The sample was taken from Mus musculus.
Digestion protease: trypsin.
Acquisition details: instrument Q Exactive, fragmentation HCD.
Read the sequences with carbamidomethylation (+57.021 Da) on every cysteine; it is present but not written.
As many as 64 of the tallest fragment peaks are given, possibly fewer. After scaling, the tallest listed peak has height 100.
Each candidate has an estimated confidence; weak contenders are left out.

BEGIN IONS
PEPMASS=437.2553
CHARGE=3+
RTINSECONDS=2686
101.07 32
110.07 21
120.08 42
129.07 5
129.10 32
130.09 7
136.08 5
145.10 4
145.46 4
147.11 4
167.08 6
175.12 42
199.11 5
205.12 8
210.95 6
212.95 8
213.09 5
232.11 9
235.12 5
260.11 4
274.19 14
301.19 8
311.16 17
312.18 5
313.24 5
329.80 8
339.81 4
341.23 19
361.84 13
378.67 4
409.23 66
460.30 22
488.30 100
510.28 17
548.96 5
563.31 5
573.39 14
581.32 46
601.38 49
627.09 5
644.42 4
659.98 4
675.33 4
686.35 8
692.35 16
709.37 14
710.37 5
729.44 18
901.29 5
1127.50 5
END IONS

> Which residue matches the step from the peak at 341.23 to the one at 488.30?
A residue mass of 147.07, that of phenylalanine (F), matches the observed gap of 147.07.

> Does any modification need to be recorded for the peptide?
No modifications to list.

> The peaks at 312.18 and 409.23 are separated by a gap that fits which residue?
Gap: 97.05 | Match: proline (P) | Residue mass: 97.05

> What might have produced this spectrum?
1) RALFLQATPHR - 99%

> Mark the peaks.
m/z 488.30: b4
m/z 409.23: y3
m/z 601.38: b5
m/z 581.32: y5
m/z 120.08: immonium F
m/z 175.12: y1
m/z 101.07: immonium Q
m/z 460.30: a4
m/z 110.07: immonium H
m/z 341.23: b3
m/z 729.44: b6
m/z 510.28: y4
m/z 692.35: y6-NH3
m/z 709.37: y6
m/z 573.39: a5
m/z 301.19: b5(2+)
m/z 205.12: y3(2+)
m/z 312.18: y2
m/z 235.12: internal PH
m/z 563.31: y5-H2O
m/z 313.24: a3
m/z 199.11: internal TP

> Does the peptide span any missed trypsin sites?
Cleavage was missed after R1, for a total of 1.

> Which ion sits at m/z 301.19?
m/z 301.19 is due to b5(2+), that is, the first 5 residues (RALFL), charge 2+.

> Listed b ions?
b3, b4, b5 and b6.

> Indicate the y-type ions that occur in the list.
y1, y2, y3, y4, y5 and y6.